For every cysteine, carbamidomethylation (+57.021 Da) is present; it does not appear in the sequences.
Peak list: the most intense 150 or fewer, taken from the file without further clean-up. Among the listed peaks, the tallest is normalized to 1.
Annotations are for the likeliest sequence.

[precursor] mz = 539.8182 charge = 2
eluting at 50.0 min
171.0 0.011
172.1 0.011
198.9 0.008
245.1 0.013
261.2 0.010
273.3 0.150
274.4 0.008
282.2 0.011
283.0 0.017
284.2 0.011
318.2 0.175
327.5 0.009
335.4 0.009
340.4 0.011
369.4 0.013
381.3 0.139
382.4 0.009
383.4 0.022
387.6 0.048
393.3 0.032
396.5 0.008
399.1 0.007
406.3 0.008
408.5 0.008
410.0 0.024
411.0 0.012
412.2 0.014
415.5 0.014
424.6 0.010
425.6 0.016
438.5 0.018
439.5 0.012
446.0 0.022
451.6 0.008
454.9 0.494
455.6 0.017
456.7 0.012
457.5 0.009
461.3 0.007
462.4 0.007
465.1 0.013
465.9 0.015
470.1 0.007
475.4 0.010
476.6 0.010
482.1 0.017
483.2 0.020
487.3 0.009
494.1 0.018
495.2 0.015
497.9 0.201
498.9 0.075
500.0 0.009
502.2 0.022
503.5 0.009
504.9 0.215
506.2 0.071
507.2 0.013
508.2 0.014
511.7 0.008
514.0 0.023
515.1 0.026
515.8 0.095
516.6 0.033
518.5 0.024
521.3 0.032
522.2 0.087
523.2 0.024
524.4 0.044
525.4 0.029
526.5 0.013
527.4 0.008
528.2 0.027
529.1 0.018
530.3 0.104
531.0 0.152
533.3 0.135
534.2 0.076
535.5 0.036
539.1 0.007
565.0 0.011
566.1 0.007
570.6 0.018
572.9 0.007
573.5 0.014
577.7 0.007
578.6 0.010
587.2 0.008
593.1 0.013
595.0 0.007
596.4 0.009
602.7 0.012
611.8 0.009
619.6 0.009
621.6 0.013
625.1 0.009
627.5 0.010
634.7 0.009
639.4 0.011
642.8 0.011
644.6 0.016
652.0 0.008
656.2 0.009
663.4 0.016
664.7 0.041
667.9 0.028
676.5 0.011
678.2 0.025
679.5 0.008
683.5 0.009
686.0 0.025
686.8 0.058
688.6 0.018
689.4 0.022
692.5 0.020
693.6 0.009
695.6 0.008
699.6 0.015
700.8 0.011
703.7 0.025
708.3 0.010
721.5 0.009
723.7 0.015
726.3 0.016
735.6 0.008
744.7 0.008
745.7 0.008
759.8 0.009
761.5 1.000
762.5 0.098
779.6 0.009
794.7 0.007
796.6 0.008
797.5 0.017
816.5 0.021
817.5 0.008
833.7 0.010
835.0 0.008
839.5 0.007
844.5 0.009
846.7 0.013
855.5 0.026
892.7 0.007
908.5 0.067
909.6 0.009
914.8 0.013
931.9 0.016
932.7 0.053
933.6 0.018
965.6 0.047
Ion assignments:
393.3  y3 +FVK
506.2  y4 +I
761.5  y7 +PSA
381.3  y7++
908.5  y8 +F
454.9  y8++
965.6  y9 +G
318.2  b3 +LGF
502.2  b5 +PS
932.7  b9
531.0  prec-H2O++
507.2  y4 isotope
762.5  y7 isotope
909.6  y8 isotope
933.6  b9 isotope
Rank 1: LGFPSAIFVK (99%)
Elemental formula: C54H83N11O12
Error: -0.4 ppm
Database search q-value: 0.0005
Order not shown by the fragments: P4-S5, F8-V9

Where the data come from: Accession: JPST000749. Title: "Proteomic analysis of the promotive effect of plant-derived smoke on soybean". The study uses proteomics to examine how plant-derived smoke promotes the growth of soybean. Peptides were produced with trypsin as the protease. The mass spectrometer was LTQ Orbitrap. Fragment m/z values are accurate only to about 0.5.